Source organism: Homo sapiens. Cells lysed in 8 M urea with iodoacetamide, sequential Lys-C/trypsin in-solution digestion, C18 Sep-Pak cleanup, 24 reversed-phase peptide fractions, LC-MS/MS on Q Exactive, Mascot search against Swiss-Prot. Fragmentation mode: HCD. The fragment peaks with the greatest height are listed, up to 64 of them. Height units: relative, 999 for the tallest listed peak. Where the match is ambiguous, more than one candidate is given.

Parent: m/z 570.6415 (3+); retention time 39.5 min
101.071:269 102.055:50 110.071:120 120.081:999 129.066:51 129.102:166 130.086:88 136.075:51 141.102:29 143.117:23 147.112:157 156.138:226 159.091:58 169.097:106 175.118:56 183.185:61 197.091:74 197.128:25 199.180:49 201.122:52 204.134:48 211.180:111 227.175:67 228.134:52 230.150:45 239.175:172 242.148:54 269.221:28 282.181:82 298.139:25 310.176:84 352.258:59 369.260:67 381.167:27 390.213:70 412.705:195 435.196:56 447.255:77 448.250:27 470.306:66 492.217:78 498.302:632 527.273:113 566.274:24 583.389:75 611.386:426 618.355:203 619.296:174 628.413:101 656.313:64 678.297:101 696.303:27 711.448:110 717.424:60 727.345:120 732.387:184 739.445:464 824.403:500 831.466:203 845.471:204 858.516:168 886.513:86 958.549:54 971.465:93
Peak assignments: 147.11: y(1), 390.21: y(3), 527.27: y(4), 656.31: y(5), 727.35: y(6), 824.40: y(7), 412.71: y(7)++, 971.47: y(8), 369.26: b(3), 498.30: b(4), 611.39: b(5), 739.45: b(6), 886.51: b(7), 129.10: y(1)-H2O, 130.09: y(1)-NH3, 470.31: a(4), 583.39: a(5), 711.45: a(6), 858.52: a(7), 141.10: int PA-CO, 169.10: int PA, 242.15: int IQ, 298.14: int PAE, 381.17: int HGW, 435.20: int PAEH, 492.22: int PAEHG, 678.30: int PAEHGW, 101.07: imm(Q), 102.06: imm(E), 110.07: imm(H), 120.08: imm(F), 159.09: imm(W)
Candidate sequences:
* RLVEIQFPAEHGWK	confident, 99%
Mods: none; Matched intensity: 67%; Source protein: E3 ubiquitin-protein ligase RNF213 (RNF213, Q63HN8); Location: 941-954; Observed mass: 1708.903 Da